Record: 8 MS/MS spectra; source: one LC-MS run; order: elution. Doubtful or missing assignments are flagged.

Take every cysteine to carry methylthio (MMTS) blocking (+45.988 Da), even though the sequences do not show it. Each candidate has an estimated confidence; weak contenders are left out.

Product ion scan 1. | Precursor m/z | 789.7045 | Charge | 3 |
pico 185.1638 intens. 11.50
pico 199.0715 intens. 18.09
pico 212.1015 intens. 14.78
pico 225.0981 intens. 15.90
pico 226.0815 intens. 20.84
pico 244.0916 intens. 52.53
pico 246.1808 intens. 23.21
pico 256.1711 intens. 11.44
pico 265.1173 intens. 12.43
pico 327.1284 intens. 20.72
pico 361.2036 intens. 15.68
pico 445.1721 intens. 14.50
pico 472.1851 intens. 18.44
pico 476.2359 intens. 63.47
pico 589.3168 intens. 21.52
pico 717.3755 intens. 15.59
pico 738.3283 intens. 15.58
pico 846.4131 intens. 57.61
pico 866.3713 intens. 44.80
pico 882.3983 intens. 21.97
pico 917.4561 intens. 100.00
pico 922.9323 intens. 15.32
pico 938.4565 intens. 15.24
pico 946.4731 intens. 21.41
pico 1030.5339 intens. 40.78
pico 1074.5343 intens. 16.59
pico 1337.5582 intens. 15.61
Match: EGKPYYGSPNDEIAEQIN[Deamidated]DVK
Conf.: probable, 90%
PTMs: deamidation on N18
Elemental formula: C103H155N25O39
Monoisotopic mass: 2366.0914 Da
Cleavages seen: 9 of 20
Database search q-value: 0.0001
What each peak is: {"y8": 917.4561, "y4": 476.2359, "y7": 846.4131, "y9": 1030.5339, "y2": 246.1808, "b8": 882.3983, "y5": 589.3168, "int(PND)": 327.1284, "y3": 361.2036, "b12": 1337.5582, "y6": 717.3755, "int(PN)": 212.1015}

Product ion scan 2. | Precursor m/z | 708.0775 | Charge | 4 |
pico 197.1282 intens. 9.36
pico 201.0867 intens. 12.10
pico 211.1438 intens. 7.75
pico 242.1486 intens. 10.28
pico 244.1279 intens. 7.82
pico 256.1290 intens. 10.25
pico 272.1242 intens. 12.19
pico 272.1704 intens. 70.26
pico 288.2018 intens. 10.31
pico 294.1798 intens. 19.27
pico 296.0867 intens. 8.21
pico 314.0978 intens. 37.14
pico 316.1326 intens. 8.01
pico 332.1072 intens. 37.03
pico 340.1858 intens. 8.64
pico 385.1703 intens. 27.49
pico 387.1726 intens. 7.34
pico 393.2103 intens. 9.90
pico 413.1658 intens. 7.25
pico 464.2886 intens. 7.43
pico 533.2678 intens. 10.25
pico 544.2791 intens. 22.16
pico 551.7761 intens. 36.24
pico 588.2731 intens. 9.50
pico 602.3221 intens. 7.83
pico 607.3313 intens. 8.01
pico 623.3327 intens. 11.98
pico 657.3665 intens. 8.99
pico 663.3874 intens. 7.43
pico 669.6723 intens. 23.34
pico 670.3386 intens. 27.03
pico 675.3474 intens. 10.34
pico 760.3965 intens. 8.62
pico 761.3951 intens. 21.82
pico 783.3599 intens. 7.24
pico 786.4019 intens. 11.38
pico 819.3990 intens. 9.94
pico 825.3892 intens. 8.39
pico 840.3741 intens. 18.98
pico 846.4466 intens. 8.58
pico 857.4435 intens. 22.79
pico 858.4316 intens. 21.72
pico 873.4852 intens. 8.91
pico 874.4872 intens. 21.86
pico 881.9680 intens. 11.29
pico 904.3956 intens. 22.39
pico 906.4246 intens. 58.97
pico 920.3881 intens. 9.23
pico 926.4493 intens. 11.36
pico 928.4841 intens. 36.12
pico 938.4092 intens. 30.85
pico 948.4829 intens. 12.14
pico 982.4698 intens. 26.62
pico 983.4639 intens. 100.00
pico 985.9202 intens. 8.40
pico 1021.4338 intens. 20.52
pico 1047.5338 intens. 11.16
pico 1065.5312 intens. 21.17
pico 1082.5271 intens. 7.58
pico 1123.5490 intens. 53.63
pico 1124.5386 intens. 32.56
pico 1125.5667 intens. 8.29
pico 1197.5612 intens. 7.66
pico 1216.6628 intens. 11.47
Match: GLAEAAATTAYEDSESHPQIEEQSHR at M+2
Conf.: possible, 60%
What each peak is: {"y9": 1123.5490, "b10": 857.4435, "y15²⁺": 904.3956, "y17²⁺": 1021.4338, "b9": 786.4019, "b3": 242.1486, "y16²⁺": 985.9202}

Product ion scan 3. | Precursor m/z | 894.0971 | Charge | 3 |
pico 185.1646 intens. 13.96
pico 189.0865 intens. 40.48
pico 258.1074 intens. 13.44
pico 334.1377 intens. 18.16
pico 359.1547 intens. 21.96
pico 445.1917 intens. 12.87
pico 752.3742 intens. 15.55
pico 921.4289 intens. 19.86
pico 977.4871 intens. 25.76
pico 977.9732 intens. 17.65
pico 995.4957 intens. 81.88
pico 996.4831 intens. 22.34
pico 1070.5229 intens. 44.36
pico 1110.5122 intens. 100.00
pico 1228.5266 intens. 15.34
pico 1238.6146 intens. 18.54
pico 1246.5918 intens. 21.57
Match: STSTYSVIESESGLKN[Deamidated]GSVSNNYVR at M+1
Conf.: probable, 90%
PTMs: deamidation on N16
Elemental formula: C112H179N31O45
Monoisotopic mass: 2678.2671 Da
Cleavages seen: 7 of 24
What each peak is: {"y10": 1110.5122, "y9": 995.4957, "y20²⁺": 1070.5229, "b2": 189.0865, "y18²⁺": 977.4871, "b4-H2O": 359.1547, "y8-NH3": 921.4289, "y11": 1238.6146, "y6": 752.3742, "b3-H2O": 258.1074}

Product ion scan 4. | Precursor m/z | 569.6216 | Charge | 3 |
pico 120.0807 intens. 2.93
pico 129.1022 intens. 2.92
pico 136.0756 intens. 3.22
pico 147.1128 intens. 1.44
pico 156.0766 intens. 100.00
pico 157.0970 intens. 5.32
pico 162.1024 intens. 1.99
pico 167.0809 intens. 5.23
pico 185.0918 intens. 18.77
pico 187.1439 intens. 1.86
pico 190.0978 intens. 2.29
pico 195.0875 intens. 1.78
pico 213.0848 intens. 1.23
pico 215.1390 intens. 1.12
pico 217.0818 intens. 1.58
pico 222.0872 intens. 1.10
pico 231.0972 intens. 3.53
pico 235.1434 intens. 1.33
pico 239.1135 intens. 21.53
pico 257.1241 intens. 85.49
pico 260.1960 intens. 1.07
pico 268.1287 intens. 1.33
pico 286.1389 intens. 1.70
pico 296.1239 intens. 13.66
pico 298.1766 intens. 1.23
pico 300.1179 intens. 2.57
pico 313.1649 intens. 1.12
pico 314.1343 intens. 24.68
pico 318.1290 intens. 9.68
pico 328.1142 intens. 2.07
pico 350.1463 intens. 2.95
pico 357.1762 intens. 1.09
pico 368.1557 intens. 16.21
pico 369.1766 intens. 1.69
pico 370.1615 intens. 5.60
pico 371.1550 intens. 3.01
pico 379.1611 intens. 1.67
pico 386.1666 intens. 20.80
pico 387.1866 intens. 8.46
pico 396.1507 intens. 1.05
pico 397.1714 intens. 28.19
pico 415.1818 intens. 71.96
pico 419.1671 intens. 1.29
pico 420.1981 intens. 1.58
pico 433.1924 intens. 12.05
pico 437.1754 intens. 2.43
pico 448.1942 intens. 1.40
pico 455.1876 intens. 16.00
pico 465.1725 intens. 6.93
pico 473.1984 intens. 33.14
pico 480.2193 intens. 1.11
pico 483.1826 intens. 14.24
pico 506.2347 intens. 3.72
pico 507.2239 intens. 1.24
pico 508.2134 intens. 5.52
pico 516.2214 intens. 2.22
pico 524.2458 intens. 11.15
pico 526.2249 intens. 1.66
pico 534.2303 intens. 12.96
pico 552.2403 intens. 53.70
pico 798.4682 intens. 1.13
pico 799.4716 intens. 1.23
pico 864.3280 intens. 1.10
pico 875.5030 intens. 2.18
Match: SSSKDDDEIENLILK at M+1
Conf.: unlikely, 35%
What each peak is: {"y1-H2O": 129.1022, "y3²⁺": 187.1439, "y1": 147.1128, "b8": 864.3280, "y2": 260.1960}

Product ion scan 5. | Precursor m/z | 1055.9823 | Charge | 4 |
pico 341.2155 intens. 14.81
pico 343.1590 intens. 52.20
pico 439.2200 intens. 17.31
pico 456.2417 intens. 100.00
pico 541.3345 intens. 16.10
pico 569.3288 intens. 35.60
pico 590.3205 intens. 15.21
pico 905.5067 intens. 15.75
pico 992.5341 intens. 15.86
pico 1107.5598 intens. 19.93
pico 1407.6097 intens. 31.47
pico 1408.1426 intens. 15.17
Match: LLNDIMETSFNEPNDSHINSM[Oxidation]SSYNDKDSTLTSISQR at M+1
Conf.: possible, 50%
Next best: LLNDIM[Oxidation]ETSFNEPNDSHINSMSSYNDKDSTLTSISQR at M+1 - unlikely, 5%
Too few site-determining ions to place the modification firmly.
What each peak is (top candidate): {"b4": 456.2417, "int(LND)": 343.1590, "b5": 569.3288, "y10": 1107.5598, "b4-NH3": 439.2200, "a5": 541.3345, "y9": 992.5341, "y8": 905.5067, "y5": 590.3205, "b3": 341.2155}

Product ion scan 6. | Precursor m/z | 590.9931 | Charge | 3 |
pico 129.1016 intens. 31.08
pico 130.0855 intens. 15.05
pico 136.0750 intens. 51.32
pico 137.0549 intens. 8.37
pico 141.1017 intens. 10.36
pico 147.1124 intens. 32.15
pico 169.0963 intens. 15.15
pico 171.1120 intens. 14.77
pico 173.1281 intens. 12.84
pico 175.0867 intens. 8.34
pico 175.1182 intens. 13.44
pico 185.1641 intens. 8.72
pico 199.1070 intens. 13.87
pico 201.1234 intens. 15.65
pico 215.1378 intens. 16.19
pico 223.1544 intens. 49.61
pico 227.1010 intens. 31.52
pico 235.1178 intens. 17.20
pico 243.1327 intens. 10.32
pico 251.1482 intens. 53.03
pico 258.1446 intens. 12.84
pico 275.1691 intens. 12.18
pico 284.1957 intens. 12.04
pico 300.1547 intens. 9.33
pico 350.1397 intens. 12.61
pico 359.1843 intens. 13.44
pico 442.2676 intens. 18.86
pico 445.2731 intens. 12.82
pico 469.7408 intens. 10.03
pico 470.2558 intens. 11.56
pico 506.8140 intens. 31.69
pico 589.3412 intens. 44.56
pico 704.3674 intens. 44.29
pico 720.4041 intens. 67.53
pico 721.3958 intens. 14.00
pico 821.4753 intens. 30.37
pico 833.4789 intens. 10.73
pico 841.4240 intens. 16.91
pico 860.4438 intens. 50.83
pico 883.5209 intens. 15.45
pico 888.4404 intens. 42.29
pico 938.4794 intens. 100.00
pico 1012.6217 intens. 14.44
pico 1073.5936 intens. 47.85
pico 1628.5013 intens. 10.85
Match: HLGELLGIPHDLVW[Oxidation]R
Conf.: likely, 70%
What each peak is: {"y7": 938.4794, "b7": 720.4041, "b2": 251.1482, "a2": 223.1544, "y4": 589.3412, "y5": 704.3674, "y6": 841.4240, "y1": 175.1182, "int(LLG)": 284.1957, "b8": 833.4789, "y7²⁺": 469.7408, "int(LGE)": 300.1547}

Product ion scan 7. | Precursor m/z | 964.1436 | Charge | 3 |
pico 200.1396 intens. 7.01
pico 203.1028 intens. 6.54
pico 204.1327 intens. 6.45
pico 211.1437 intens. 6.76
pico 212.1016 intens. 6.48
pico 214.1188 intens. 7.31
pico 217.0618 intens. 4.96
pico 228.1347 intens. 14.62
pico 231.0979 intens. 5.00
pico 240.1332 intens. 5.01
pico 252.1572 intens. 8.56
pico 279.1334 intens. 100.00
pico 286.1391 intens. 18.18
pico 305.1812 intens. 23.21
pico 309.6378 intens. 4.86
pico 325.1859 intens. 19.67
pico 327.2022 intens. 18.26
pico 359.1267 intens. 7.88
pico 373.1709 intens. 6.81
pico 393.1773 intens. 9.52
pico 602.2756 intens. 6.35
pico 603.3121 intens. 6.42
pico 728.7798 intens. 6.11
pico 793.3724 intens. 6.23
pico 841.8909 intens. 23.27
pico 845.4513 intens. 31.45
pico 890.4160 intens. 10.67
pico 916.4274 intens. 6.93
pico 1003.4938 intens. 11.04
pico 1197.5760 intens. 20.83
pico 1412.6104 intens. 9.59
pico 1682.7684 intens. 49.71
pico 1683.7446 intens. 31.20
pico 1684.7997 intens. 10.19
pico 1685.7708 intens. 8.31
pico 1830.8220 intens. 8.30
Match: TTTSQTLVNLFPDSWGHIQNDDITGK at M+2
Conf.: probable, 90%
PTMs: none
Elemental formula: C126H194N34O44
Monoisotopic mass: 2887.3988 Da
Cleavages seen: 8 of 25
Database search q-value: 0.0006
What each peak is: {"y15": 1682.7684, "y15²⁺": 841.8909, "y3": 305.1812, "y11": 1197.5760, "int(LVN)": 327.2022, "b3-H2O": 286.1391, "y9": 1003.4938, "y8": 890.4160, "b4-H2O": 373.1709, "b2": 203.1028, "y2": 204.1327, "b6-H2O": 602.2756, "y14²⁺": 793.3724}

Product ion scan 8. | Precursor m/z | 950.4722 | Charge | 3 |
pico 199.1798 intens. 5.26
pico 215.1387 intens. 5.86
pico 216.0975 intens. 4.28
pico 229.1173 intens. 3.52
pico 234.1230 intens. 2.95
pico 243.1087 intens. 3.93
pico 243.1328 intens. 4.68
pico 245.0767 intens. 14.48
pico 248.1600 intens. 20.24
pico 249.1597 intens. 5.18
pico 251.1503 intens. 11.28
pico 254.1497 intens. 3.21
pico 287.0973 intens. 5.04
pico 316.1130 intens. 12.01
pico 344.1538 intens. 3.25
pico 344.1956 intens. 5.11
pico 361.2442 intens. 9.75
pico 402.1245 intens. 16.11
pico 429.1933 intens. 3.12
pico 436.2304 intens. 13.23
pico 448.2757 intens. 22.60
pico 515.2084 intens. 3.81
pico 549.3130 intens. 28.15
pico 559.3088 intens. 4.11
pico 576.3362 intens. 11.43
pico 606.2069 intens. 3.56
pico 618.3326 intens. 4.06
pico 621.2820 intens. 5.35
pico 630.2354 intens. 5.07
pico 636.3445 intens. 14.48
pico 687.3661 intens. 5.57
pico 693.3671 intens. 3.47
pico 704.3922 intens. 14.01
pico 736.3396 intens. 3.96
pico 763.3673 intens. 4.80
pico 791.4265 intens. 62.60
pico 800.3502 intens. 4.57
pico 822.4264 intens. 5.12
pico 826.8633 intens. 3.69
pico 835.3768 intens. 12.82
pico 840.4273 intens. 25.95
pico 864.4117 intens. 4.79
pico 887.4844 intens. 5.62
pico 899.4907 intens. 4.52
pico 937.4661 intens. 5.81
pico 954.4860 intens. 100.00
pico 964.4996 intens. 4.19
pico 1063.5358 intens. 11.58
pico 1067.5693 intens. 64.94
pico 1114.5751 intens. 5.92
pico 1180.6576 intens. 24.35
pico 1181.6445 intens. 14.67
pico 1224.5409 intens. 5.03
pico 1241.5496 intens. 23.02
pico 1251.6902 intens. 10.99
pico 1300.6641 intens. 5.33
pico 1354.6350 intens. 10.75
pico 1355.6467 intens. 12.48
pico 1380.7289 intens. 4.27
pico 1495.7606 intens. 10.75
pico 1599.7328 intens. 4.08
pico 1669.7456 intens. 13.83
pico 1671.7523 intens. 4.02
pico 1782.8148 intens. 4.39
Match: LHNALSGFN[Deamidated]GNDIDEAILYSQQSLTK
Conf.: likely, 75%
Next best: LHNALSGFNGN[Deamidated]DIDEAILYSQQSLTK - unlikely, 20%
Too few site-determining ions to place the modification firmly.
What each peak is (top candidate): {"y8": 954.4860, "y9": 1067.5693, "y7": 791.4265, "b5": 549.3130, "b8": 840.4273, "y10": 1180.6576, "b12": 1241.5496, "y4": 448.2757, "y2": 248.1600, "int(N[Deamidated]GND)": 402.1245, "int(DE)": 245.0767, "b6": 636.3445, "y6": 704.3922, "b16": 1669.7456, "b4": 436.2304, "b16²⁺": 835.3768, "b13 13C": 1355.6467, "int(DEA)": 316.1130, "y5": 576.3362, "b2": 251.1503, "y11": 1251.6902, "b13": 1354.6350, "y13": 1495.7606, "y3": 361.2442, "int(LT)": 215.1387, "y6-NH3": 687.3661, "b12²⁺": 621.2820, "b8-H2O": 822.4264, "int(N[Deamidated]GN)": 287.0973, "b17": 1782.8148, "int(SQ)": 216.0975, "y12": 1380.7289, "y5-NH3": 559.3088, "b6-H2O": 618.3326, "b16-NH3²⁺": 826.8633, "int(DI)": 229.1173, "b7": 693.3671, "int(SQQ)": 344.1538}

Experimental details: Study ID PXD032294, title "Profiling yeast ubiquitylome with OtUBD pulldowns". The biological material was derived from Saccharomyces cerevisiae. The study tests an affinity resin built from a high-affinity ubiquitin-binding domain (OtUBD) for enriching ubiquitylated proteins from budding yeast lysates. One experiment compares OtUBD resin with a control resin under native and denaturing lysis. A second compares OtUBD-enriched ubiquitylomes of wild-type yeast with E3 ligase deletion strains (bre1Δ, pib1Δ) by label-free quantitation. Yeast grown in YPD to mid-log phase and lysed by cryogrinding with NEM. Lysate was native or urea-denatured, then pulled down with OtUBD or control resin and eluted with glycine pH 2.5. Proteins were MMTS-alkylated, trypsin-digested and analysed by LC-MS/MS on a Q Exactive. Recorded for this sample: material: whole cell lysate, affinity pulldown eluate; medium: YPD; time: mid-exponential phase. The peptides come from proteins digested with trypsin. The instrument was Q Exactive.